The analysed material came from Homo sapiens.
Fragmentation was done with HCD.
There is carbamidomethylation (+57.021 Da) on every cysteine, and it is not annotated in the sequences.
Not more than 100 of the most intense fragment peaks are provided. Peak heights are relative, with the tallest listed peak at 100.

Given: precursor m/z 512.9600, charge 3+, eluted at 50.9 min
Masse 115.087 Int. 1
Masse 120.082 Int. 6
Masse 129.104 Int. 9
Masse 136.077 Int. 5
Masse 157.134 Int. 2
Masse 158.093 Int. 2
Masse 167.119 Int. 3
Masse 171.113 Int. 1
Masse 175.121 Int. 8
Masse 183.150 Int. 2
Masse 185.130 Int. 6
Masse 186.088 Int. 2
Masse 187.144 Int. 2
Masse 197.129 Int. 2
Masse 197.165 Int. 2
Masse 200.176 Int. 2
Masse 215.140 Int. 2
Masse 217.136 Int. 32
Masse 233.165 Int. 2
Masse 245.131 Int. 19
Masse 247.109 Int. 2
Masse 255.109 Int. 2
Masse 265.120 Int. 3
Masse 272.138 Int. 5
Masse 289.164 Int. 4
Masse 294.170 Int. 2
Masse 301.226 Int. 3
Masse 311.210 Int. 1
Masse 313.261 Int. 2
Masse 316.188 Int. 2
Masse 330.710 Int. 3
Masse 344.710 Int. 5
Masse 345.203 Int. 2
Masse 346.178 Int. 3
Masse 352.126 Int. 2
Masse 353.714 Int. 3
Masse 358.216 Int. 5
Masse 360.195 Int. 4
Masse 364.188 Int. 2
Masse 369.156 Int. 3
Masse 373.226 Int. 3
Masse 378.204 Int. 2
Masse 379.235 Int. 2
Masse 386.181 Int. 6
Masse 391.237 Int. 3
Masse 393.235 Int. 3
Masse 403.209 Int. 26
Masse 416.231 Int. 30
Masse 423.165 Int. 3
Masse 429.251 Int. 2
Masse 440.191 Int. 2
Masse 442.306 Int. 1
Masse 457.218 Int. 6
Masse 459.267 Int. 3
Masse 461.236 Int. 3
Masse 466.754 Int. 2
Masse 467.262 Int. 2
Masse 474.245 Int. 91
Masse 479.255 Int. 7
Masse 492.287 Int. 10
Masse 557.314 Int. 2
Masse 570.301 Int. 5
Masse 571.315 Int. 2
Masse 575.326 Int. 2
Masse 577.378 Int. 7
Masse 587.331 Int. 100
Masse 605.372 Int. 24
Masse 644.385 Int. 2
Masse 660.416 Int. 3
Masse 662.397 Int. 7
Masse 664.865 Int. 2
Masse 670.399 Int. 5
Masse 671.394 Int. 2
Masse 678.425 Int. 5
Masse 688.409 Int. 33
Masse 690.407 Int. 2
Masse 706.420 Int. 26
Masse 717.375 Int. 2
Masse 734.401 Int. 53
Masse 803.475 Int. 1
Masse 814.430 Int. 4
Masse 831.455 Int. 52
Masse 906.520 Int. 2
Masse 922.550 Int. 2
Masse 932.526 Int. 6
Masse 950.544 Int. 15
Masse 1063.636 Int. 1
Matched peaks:
120.082 → immonium F
136.077 → immonium Y
157.134 → int(LA-CO)
158.093 → y1-NH3+
175.121 → y1+
185.130 → int(LA)
186.088 → int(AN)
187.144 → int(TL-CO)
197.129 → int(TL-H2O)
200.176 → a2+
215.140 → int(TL)
217.136 → int(PF-CO)
245.131 → int(PF)
247.109 → int(YT-H2O)
265.120 → int(YT)
272.138 → y2-NH3+
289.164 → y2+
294.170 → y5++
316.188 → int(TLT)
344.710 → b6-H2O++
345.203 → b6-NH3++
346.178 → int(TPF)
353.714 → b6++
358.216 → int(PFL)
360.195 → int(YTL-H2O)
364.188 → int(VYT)
373.226 → b3-H2O+
378.204 → int(YTL)
386.181 → y3-NH3+
391.237 → b3+
393.235 → b7-H2O++
403.209 → y3+
416.231 → y7++
429.251 → int(PFLA)
457.218 → y4-NH3+
459.267 → int(LTPF)
466.754 → y8++
467.262 → b8-NH3++
474.245 → y4+
479.255 → int(YTLT)
492.287 → b4+
570.301 → y5-NH3+
577.378 → a5+
587.331 → y5+
605.372 → b5+
678.425 → a6+
688.409 → b6-H2O+
706.420 → b6+
717.375 → y6-NH3+
734.401 → y6+
803.475 → b7+
814.430 → y7-NH3+
831.455 → y7+
922.550 → a8+
932.526 → b8-H2O+
950.544 → b8+
1063.636 → b9+
Proposed peptide: KVYTLTPFLANNR (confidence 0.99)
Bond coverage: 10 of 12
From protein: Beta-arrestin-1 (ARRB1, P49407)
Species: Homo sapiens
Precursor neutral mass: 1535.858 Da
Stretches of unproven order: K1-Y3